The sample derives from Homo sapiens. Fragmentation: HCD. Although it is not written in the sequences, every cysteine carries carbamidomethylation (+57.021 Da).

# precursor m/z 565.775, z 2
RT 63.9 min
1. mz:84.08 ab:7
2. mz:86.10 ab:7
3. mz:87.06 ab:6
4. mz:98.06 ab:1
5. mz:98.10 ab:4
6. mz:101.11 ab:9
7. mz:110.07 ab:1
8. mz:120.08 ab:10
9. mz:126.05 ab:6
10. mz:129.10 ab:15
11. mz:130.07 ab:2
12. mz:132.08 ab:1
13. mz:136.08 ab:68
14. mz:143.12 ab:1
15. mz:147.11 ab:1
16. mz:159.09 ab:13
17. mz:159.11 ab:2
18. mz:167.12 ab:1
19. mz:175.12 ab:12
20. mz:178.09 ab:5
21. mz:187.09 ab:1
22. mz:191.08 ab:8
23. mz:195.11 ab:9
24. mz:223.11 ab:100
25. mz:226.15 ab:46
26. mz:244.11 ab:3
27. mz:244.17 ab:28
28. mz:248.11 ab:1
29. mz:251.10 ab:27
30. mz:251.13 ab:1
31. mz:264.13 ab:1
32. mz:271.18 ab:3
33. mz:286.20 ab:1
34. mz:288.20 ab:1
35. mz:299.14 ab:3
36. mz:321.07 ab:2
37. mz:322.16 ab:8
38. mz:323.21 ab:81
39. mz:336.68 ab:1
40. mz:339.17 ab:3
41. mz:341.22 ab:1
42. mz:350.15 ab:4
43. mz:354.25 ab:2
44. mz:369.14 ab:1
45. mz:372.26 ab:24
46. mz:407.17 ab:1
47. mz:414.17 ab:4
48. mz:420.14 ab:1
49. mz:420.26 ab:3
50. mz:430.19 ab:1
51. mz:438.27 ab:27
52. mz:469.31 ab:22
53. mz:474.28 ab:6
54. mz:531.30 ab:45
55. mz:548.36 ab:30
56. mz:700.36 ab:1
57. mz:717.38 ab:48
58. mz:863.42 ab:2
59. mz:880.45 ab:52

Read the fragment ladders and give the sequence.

At charge 2+, a precursor m/z of 565.775 gives a neutral mass of 1129.535 Da.

In the y series, reading runs from the C-terminus and begins at water plus a proton (19.018):
y1 175.12: +156.10 = R
y2 288.20: +113.08 = L/I
y3 474.28: +186.08 = W
y4 531.30: +57.02 = G
y5 717.38: +186.08 = W
y6 880.45: +163.07 = Y
Final y -> MH+: 250.09 = a gap that fits S + Y (order open)

b ions, from the N-terminus, starting at a proton (1.007):
b2 251.10: +250.09 = a gap that fits S + Y (order open)
b3 414.17: +163.07 = Y

So far the sequence reads <250.09>YWGWLR, with masses in place of the unread parts. L = Leu or Ile.

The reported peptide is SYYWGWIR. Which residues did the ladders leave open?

SY weighs 250.095, for the gap of 250.09.
Its calculated mass is 1129.535 Da, and the precursor gives 1129.535.

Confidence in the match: 99%
What each peak is: 86.10 Imm-L/I; 136.08 Imm-Y; 159.09 Imm-W; 175.12 y_1; 223.11 a_2; 244.11 int WG; 251.10 b_2; 271.18 y_2-NH3; 288.20 y_2; 322.16 int YW-CO; 350.15 int YW; 407.17 int YWG; 414.17 b_3; 430.19 int WGW; 474.28 y_3; 531.30 y_4; 700.36 y_5-NH3; 717.38 y_5; 863.42 y_6-NH3; 880.45 y_6